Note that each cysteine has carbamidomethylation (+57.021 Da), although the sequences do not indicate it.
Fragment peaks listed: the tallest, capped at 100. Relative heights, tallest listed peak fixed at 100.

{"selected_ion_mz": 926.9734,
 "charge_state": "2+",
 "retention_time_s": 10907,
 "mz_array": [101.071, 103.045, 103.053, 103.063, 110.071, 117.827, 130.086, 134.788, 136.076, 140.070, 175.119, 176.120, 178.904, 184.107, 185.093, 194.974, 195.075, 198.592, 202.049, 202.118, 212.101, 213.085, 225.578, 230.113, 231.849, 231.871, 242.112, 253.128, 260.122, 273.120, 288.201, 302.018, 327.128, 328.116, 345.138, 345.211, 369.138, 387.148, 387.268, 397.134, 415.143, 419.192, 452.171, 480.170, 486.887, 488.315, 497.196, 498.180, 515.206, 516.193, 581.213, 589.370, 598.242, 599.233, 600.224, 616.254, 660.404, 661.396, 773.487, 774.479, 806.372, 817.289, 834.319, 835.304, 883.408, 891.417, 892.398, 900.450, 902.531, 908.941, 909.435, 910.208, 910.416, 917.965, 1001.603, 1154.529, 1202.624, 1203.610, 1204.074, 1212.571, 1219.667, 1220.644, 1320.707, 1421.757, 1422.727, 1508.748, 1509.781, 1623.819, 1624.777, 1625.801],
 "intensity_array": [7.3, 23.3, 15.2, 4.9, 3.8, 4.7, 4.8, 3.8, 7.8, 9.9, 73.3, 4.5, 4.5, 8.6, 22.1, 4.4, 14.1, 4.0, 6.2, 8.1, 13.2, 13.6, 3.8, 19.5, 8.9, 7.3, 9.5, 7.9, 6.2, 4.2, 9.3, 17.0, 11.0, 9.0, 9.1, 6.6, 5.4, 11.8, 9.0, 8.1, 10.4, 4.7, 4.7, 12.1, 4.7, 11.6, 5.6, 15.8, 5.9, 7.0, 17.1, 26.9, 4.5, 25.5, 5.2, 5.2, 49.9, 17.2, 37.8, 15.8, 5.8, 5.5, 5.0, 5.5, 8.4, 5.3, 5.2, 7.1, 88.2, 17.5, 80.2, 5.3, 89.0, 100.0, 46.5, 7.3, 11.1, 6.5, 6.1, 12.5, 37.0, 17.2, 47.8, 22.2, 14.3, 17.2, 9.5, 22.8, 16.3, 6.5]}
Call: QTDSTTW[Dioxidation]VELATTVIR (confidence 90%)
Monoisotopic mass: 1851.9214 Da | Error: +5.8 ppm | Explained intensity: 50% | Cleavages seen: 14 of 15 | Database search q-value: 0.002 | Protein: Titin (TTN, Q8WZ42) | Location: 22127-22142 | Protein's organism: Homo sapiens | Observed mass: 1851.932 Da
What each peak is:
917.965	prec-H2O++
902.531	y(8)
175.119	y(1)
660.404	y(6)
1320.707	y(11)
1001.603	y(9)
773.487	y(7)
1219.667	y(10)
589.370	y(5)
1623.819	y(14)
1421.757	y(12)
230.113	b(2)
213.085	b(2)-NH3
212.101	b(2)-H2O
488.315	y(4)
1202.624	y(10)-NH3
327.128	b(3)-H2O
415.143	b(4)-NH3
288.201	y(2)
345.138	b(3)
328.116	b(3)-NH3
387.268	y(3)
202.118	a(2)
101.071	a(1)
516.193	b(5)-NH3
515.206	b(5)-H2O
835.304	b(7)-NH3
616.254	b(6)-H2O
834.319	b(7)-H2O
419.192	TW[Dioxidation]V internal

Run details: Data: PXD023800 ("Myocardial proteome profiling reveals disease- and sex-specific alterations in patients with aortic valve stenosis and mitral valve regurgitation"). The sample material stems from Homo sapiens. Experimental condition: run type: pooled QC; method: Q Exactive HF-X, label-free data-dependent acquisition, unfractionated. The digesting enzyme was trypsin. Which fragmentation method? HCD.